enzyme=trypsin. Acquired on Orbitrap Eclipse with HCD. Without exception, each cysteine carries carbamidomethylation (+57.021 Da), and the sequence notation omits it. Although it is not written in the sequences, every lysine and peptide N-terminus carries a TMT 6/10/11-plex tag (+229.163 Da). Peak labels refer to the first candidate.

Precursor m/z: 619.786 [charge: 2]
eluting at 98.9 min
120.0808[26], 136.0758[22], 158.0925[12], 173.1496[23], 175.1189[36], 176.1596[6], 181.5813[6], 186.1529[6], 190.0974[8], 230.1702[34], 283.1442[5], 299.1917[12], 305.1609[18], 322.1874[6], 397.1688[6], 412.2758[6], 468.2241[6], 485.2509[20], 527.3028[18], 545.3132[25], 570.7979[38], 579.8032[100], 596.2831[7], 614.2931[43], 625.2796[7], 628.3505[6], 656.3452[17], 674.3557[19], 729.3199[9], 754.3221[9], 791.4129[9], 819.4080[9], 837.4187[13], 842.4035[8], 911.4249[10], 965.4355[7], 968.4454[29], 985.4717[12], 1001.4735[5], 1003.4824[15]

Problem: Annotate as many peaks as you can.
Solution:
y1 175.1189
y2 322.1874
y3 485.2509
y4 614.2931
y5 729.3199
y6 842.4035
b1 397.1688
b3 625.2796
b4 754.3221
y1-17 158.0925
y2-17 305.1609
y3-17 468.2241
y4-18 596.2831
b2-98 412.2758
b3-98 527.3028
b4-98 656.3452
b5-98 819.4080
p-98^2 570.7979
immonium F 120.0808
immonium Y 136.0758
tag ion 230.1702

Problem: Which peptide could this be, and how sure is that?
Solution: S(+79.97)LDEYFR
Match confidence: 0.99

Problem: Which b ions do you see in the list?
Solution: b1, b3 and b4.

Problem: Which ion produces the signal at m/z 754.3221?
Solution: The m/z 754.3221 peak is b4, meaning the first 4 residues (SLDE), charge 1+.

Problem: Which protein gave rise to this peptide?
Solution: non-specific serine/threonine protein kinase (PF3D7_0805700, C0H4R8), residues 808 to 814.

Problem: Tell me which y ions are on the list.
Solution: y1, y2, y3, y4, y5 and y6.